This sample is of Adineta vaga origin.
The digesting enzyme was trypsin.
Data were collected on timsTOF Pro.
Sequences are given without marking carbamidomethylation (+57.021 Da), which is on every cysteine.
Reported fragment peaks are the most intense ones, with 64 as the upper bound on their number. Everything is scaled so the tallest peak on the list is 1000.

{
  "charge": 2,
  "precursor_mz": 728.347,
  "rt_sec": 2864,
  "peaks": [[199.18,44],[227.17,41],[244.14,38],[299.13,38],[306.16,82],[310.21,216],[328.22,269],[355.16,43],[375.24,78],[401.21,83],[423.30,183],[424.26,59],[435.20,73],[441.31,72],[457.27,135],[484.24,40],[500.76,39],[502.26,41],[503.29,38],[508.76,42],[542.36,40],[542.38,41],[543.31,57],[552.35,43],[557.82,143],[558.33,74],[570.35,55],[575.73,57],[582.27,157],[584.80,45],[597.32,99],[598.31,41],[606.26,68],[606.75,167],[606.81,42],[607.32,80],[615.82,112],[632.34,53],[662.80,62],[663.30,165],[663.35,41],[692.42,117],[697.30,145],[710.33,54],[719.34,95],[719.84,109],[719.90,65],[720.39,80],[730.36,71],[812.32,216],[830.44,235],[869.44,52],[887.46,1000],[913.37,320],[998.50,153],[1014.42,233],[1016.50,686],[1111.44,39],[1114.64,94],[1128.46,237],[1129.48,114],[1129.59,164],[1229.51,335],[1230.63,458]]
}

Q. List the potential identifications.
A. LLTNTTDDFEMR
Match probability: 99%
Alternatives: nothing close

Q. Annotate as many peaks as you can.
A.
y2	306.16
y3	435.20
y4	582.27
y5	697.30
y6	812.32
y7	913.37
y8	1014.42
y9	1128.46
y10	1229.51
b2	227.17
b3	328.22
b5	543.31
y9-NH3	1111.44
y10-H2O^2+	606.26
y10-NH3^2+	606.75
y11-H2O^2+	662.80
b3-H2O	310.21
b4-H2O	424.26
a2	199.18
parent-H2O^2+	719.34
parent-H2O^2+ isotope	719.84
Another precursor seems to contribute: IITIEGTPEQISR/2 at m/z 728.91, with b4 441.31, y4 503.29, y5 632.34, y7 830.44, y8 887.46, y9 1016.50, y10 1129.59, y11 1230.63